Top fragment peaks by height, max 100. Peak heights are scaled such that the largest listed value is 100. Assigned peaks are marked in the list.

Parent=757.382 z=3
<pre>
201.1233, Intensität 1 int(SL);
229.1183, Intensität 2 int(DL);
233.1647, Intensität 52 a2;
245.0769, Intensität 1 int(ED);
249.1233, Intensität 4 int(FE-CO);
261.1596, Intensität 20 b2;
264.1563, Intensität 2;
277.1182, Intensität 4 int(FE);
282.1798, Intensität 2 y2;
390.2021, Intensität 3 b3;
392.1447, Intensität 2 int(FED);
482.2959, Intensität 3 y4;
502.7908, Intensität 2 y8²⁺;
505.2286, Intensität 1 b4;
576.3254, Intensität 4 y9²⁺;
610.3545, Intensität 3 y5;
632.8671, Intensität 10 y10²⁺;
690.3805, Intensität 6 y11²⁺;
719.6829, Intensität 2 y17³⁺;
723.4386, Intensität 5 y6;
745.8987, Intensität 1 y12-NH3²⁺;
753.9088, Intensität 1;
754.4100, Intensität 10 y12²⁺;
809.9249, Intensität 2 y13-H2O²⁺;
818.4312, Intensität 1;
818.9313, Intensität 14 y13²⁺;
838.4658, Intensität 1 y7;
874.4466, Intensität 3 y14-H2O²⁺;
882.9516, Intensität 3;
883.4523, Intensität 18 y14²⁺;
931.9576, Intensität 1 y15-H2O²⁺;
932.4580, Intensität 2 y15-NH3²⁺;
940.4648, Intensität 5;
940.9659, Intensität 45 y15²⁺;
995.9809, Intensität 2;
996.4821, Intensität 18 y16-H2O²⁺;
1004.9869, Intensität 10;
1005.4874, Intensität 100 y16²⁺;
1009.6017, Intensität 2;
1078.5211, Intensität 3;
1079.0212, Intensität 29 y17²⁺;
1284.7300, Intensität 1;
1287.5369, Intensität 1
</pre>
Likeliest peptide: LFEDEEQDLFR[Label:13C(6)15N(4)]DLQSLPR[Label:13C(6)15N(4)] (prob. 0.99)
PTMs: a heavy SILAC label on R11 and a heavy SILAC label on R18; Molecular formula: C87[13C]12H152N18[15N]8O34; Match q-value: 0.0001

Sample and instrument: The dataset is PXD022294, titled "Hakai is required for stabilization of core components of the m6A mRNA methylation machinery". Sample species: Drosophila melanogaster. Experimental condition: strain: S2R+; material: cells; silac mix: Hakai knockdown (heavy) vs lacZ control knockdown (light), forward. The digesting enzyme was trypsin. The mass spectrometer used was Q Exactive Plus, with HCD as the fragmentation method.